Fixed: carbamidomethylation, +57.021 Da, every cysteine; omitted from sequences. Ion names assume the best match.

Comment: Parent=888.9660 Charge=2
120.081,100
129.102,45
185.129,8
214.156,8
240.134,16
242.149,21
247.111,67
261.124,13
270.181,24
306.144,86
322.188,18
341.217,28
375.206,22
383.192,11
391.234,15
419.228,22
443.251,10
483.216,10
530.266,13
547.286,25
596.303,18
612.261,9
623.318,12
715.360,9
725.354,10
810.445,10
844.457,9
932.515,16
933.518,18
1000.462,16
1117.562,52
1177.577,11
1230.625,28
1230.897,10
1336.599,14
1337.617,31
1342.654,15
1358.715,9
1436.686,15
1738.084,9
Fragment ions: y2 +PM at 247.11; y3 +K at 375.21; y8 at 844.46; y11 +GTD at 1117.56; y12 +I at 1230.63; b3 +TGF at 306.14; b4 +I at 419.23; b5 +Q at 547.29; b5-NH3 at 530.27; a4 at 391.23; internal IQ-CO at 214.16; internal IQ at 242.15; internal GGLL at 341.22; imm(F) at 120.08
Rank 1: TGFIQIGTDGGLLEKPM (90%)
Chemical formula: C79H129N19O25S
Share of listed intensity explained: 56%
Bond coverage: 7 of 16
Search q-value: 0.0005
From protein: Plastocyanin-like domain-containing protein (LOC112273318, A0A2K1IW34)
Location: 311-327
Taxon: Physcomitrium patens
Order taken from the database: T1-F3, G7-D9, G10-E14, P16-M17

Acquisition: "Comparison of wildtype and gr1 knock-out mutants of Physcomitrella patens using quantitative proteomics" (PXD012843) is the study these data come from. The sample material stems from Physcomitrium patens. Conditions of this sample: material: protonema; treatment: high light; time: 1 h; mixed genotypes: wild type background (plastid roGFP2 sensor line) and gr1 knockout. The digestion used trypsin. Acquired on Q Exactive with HCD.